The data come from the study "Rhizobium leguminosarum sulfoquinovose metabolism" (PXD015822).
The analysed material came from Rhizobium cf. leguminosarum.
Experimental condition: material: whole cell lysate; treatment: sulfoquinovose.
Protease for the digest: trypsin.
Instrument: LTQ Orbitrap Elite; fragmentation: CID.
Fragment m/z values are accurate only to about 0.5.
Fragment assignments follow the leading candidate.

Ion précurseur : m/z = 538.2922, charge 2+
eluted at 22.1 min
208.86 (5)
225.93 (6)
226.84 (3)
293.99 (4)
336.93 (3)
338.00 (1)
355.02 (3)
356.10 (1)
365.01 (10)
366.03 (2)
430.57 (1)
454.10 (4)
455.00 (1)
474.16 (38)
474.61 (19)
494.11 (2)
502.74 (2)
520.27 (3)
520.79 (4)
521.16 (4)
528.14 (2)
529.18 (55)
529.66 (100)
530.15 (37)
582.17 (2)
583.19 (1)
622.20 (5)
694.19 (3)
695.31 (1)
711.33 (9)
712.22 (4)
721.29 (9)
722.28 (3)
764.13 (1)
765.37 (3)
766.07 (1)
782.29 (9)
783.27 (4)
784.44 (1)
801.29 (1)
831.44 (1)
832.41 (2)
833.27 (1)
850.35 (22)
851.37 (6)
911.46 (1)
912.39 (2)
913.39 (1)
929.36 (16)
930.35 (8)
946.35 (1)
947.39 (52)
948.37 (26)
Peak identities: y2 +FK = 293.99; y3 +A = 365.01; y4 +E = 494.11; y5 +Q = 622.20; y6 +V = 721.29; y7 +E = 850.35; y8 +P = 947.39; y8²⁺ = 474.16; b2 +KP = 225.93; b3 +E = 355.02; b4 +V = 454.10; b5 +Q = 582.17; b6 +E = 711.33; b7 +A = 782.29; b8 +F = 929.36; b3-H2O = 336.93; b6-NH3 = 694.19; b7-NH3 = 765.37; p-H2O²⁺ = 529.66; y3+i = 366.03; b4+i = 455.00; b6-NH3+i = 695.31; b6+i = 712.22; y6+i = 722.28; b7+i = 783.27; y7+i = 851.37; y8+i = 948.37
Top hit: KPEVQEAFK [99%]
Intensity explained: 68% | Bonds covered: 8 of 8 | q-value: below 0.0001 | Neutral mass: 1074.570 Da